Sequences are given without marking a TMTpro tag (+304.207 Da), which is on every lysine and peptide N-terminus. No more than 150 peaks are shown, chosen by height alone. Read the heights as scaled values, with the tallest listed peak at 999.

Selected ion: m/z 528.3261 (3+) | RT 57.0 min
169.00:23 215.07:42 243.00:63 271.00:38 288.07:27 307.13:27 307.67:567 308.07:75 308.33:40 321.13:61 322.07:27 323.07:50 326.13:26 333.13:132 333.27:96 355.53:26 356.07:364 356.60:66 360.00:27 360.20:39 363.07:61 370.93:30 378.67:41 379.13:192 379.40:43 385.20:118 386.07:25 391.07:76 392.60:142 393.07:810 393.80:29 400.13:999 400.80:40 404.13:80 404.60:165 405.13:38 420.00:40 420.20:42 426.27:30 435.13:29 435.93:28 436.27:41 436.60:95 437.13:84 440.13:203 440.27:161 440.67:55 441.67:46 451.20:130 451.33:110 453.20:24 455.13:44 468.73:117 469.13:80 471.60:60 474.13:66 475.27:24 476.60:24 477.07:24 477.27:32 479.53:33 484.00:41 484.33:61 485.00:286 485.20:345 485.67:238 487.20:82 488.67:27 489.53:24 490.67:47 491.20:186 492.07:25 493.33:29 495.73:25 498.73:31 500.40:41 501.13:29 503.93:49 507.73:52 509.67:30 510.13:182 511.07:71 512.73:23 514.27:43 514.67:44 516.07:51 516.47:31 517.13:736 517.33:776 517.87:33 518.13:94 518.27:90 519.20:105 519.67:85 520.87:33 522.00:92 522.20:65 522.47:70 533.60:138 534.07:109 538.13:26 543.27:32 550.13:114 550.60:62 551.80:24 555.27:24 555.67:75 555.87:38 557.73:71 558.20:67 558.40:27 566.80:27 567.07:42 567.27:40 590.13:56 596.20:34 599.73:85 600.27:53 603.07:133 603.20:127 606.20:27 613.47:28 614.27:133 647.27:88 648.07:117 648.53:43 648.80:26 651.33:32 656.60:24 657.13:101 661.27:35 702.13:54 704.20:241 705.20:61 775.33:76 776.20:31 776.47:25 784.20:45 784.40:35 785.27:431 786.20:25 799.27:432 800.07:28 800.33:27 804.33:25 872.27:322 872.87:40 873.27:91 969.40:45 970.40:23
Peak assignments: [(288.07, "y2 +IR"), (385.20, "y3 +P"), (647.27, "y5 +YV"), (704.20, "y6 +G"), (775.33, "y7 +A"), (872.27, "y8 +P"), (436.60, "y8 2+"), (969.40, "y9 +P"), (485.20, "y9 2+"), (533.60, "y10 2+ +P"), (404.13, "b1 +V"), (517.33, "b2 +L"), (614.27, "b3 +P"), (307.67, "b3 2+"), (356.07, "b4 2+ +P"), (440.13, "b6 2+ +PA"), (468.73, "b7 2+ +G"), (550.13, "b8 2+ +Y"), (599.73, "b9 2+ +V"), (386.07, "y3 isotope"), (705.20, "y6 isotope"), (776.20, "y7 isotope"), (970.40, "y9 isotope")]
Rank 1: VLPPPAGYVPIR
Reliability: very strong
Modified residues: only the fixed ones
Elemental formula: C70[13C]7H124N16[15N]2O17
Theoretical neutral mass: 1581.9567 Da
Precursor error: -0.2 ppm
Cleavages seen: 10 of 11
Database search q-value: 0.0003
Protein match: Splicing factor 3B subunit 1 (SF3B1, O75533)
Residues: 414-425
Protein's organism: Homo sapiens

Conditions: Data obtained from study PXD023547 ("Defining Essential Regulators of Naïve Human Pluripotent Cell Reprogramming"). The material is from Homo sapiens. Sample conditions: material: pluripotent stem cell chromatin; extract: anti-PCGF3+5 chromatin immunoprecipitation (RIME). Enzymatic digestion was performed using trypsin. Spectra were acquired by CID fragmentation; the instrument was Orbitrap Fusion Lumos. Expect fragment mass errors of up to 0.5 m/z.